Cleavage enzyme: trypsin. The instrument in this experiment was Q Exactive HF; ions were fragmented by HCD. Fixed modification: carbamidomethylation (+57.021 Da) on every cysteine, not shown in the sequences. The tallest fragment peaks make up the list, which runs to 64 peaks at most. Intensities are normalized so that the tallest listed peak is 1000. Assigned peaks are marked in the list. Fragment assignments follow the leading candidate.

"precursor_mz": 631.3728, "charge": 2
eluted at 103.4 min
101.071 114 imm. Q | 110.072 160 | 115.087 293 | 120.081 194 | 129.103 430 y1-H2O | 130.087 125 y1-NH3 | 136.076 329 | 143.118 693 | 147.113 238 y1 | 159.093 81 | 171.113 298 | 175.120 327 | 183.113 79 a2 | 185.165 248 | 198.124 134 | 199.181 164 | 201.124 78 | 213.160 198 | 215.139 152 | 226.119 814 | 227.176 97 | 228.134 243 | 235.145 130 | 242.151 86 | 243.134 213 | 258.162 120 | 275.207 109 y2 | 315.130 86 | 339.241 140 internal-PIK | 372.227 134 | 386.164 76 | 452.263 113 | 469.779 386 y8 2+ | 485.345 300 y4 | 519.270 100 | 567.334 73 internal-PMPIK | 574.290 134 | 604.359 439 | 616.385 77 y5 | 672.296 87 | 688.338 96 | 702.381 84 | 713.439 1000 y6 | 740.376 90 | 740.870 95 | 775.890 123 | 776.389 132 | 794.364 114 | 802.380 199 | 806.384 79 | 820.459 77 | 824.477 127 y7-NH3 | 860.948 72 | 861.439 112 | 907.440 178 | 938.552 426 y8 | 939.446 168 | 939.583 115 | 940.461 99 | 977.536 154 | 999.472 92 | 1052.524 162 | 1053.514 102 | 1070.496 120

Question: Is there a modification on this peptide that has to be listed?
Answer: Yes, the following: cyclisation to pyroglutamate on the N-terminus.

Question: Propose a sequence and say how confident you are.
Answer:
1. [Gln->pyro-Glu]-QVLPQPMPIKK	very high, 99%

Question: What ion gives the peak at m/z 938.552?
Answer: You are looking at y8 at m/z 938.552, which corresponds to the last 8 residues (PQPMPIKK), charge 1+.

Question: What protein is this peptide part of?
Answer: Rabphilin-3A (RPH3A, Q9Y2J0), residues 164 to 174.

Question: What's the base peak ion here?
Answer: The peak at m/z 713.439 is y6: the last 6 residues (PMPIKK), charge 1+.

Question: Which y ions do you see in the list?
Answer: y1, y2, y4, y5, y6 and y8.